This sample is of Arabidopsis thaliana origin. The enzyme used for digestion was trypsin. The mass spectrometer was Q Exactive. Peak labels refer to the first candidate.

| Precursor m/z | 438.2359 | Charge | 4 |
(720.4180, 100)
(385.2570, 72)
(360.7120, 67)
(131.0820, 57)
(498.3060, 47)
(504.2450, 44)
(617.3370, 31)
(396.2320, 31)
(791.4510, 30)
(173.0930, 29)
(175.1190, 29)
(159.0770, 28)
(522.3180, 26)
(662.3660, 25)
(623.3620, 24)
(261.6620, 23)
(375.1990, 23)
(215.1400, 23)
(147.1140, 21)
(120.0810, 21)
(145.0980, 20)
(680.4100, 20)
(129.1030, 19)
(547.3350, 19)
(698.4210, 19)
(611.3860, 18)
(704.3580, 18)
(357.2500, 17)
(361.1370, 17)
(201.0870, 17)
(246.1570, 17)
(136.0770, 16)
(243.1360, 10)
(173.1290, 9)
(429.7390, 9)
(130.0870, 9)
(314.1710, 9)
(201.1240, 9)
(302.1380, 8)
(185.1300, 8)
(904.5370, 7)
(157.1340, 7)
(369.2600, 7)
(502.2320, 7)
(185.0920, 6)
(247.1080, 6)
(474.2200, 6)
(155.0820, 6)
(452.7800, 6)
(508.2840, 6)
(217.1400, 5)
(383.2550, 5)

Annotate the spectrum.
{"175.1190": "y1 +R", "385.2570": "y3 +PI", "522.3180": "y4 +H", "261.6620": "y4(2+)", "623.3620": "y5 +T", "720.4180": "y6 +P", "360.7120": "y6(2+)", "791.4510": "y7 +A", "396.2320": "y7(2+)", "904.5370": "y8 +L", "452.7800": "y8(2+)", "159.0770": "b2 +SA", "361.1370": "b4 +SD", "474.2200": "b5 +I", "508.2840": "y9-H2O(2+)", "131.0820": "a2", "145.0980": "internal-AT-CO", "155.0820": "internal-AT-H2O", "157.1340": "internal-IA-CO", "173.0930": "internal-AT", "185.1300": "internal-IA", "201.0870": "internal-AE", "215.1400": "internal-EL-CO", "243.1360": "internal-EL", "302.1380": "internal-TAE", "314.1710": "internal-AEL"}

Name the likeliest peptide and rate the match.
1) SASDIATAELAPTHPIR, almost certain

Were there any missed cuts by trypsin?
Missed sites: 0.